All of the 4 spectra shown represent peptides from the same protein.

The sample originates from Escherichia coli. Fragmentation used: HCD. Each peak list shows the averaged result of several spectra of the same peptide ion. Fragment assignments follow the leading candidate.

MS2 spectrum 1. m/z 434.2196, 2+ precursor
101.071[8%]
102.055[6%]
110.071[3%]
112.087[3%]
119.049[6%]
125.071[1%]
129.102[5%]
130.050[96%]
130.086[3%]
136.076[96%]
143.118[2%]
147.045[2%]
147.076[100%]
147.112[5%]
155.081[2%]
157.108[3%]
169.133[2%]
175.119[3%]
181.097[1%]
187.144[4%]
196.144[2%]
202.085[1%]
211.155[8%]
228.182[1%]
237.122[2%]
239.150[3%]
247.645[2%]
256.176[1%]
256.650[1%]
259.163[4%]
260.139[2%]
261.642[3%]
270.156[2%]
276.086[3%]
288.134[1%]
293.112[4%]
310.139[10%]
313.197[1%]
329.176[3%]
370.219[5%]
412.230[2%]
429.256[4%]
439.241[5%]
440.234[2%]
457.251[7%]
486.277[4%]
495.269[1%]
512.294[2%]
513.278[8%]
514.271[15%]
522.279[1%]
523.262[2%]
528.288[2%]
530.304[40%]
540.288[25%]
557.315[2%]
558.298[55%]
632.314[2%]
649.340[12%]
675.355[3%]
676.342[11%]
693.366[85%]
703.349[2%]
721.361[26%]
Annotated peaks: 147.076 = y1 | 130.050 = y1-NH3 | 136.076 = imm. Y | 693.366 = a7 | 558.298 = b6 | 530.304 = a6 | 721.361 = b7 | 540.288 = b6-H2O | 310.139 = y2 | 101.071 = imm. Q | 457.251 = b5 | 439.241 = b5-H2O | 370.219 = b4 | 293.112 = y2-NH3 | 429.256 = a5 | 112.087 = imm. R-NH3 | 239.150 = b2-NH3 | 703.349 = b7-H2O | 256.176 = b2 | 202.085 = internal-GGS | 313.197 = b3 | 228.182 = a2
Peptide: RVGGSTYQ
Certainty: secure
Not ruled out: none found

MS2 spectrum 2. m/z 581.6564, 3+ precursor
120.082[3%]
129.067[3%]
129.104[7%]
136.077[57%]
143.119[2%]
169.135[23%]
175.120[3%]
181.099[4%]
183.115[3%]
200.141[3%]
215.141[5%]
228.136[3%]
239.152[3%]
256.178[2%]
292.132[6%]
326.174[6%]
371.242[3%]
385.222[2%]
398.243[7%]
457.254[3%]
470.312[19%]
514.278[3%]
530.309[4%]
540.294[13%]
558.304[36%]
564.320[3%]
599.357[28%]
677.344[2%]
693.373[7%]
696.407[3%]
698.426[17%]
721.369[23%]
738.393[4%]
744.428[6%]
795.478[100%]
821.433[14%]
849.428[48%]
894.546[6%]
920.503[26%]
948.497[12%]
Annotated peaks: 795.478 = y7 | 136.077 = imm. Y | 849.428 = b8 | 558.304 = b6 | 599.357 = y5 | 920.503 = a9 | 721.369 = b7 | 470.312 = y4 | 698.426 = y6 | 821.433 = a8 | 540.294 = b6-H2O | 948.497 = b9 | 398.243 = y7++ | 693.373 = a7 | 292.132 = internal-YQ | 326.174 = internal-PVE | 894.546 = y8 | 215.141 = y2 | 530.309 = a6 | 371.242 = y3 | 200.141 = internal-QV-CO | 239.152 = b2-NH3 | 457.254 = b5 | 228.136 = internal-QV | 514.278 = b10-H2O++ | 385.222 = internal-EVR | 256.178 = b2
Peptide: RVGGSTYQVPVEVRPV
Certainty: secure
Not ruled out: none found

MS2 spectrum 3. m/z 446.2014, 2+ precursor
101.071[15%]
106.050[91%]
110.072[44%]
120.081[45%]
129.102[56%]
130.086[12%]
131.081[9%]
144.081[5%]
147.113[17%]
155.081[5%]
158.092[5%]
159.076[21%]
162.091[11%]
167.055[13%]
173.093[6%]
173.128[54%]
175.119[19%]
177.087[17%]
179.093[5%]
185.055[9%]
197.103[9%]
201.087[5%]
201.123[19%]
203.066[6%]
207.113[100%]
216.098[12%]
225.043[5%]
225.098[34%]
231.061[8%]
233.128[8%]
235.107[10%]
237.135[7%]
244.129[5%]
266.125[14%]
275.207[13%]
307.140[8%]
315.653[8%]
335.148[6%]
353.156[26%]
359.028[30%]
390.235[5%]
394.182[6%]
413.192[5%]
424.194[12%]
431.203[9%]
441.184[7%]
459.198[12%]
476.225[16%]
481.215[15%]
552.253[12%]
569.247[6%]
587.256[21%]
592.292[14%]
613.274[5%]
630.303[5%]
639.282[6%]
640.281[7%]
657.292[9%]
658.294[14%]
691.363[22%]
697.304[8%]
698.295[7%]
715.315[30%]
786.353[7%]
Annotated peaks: 207.113 = a2 | 106.050 = y1 | 120.081 = imm. F | 110.072 = imm. H | 225.098 = internal-SH | 715.315 = b7 | 353.156 = internal-SHQ | 587.256 = b5 | 159.076 = y2-H2O | 177.087 = y2 | 101.071 = imm. Q | 658.294 = b6 | 266.125 = internal-HQ | 216.098 = y3-H2O | 424.194 = internal-SHQA | 459.198 = b4 | 552.253 = y6-H2O | 235.107 = b2 | 431.203 = a4 | 657.292 = y7 | 197.103 = internal-SH-CO | 697.304 = b7-H2O | 640.281 = b6-H2O | 786.353 = b8 | 441.184 = b4-H2O | 698.295 = b7-NH3 | 639.282 = y7-H2O | 335.148 = internal-SHQ-H2O | 569.247 = b5-H2O | 394.182 = internal-HQAG | 630.303 = a6
Peptide: SFSHQAGAS
Certainty: secure
Not ruled out: none found

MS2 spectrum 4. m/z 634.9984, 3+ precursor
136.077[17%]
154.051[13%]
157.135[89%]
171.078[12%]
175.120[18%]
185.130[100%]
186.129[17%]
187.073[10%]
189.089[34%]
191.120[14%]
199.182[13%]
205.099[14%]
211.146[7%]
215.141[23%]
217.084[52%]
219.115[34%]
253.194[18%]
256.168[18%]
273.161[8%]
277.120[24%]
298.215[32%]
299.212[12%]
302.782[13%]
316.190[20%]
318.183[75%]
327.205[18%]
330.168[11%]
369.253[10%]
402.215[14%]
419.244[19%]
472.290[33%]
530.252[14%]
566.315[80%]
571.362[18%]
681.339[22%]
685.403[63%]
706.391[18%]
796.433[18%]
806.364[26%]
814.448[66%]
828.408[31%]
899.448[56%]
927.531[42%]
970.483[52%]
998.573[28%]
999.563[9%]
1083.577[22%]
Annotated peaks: 814.448 = y7 | 685.403 = y6 | 217.084 = b2 | 927.531 = y8 | 189.089 = a2 | 472.290 = y4 | 998.573 = y9 | 806.364 = b7 | 316.190 = y3 | 796.433 = y7-H2O | 571.362 = y5 | 530.252 = b5 | 330.168 = b3 | 999.563 = y9 isotope
Peptide: SELEAFEVALENVRPTV
Certainty: secure
Not ruled out: none found

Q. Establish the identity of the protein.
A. Small ribosomal subunit protein uS7 (rpsG, P02359).

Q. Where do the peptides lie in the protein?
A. SELEAFEVALENVRPTV (57-73), RVGGSTYQ (79-86), RVGGSTYQVPVEVRPV (79-94), SFSHQAGAS (161-169).

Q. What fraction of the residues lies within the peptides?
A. They cover 23% of the protein, 42 of its 179 residues.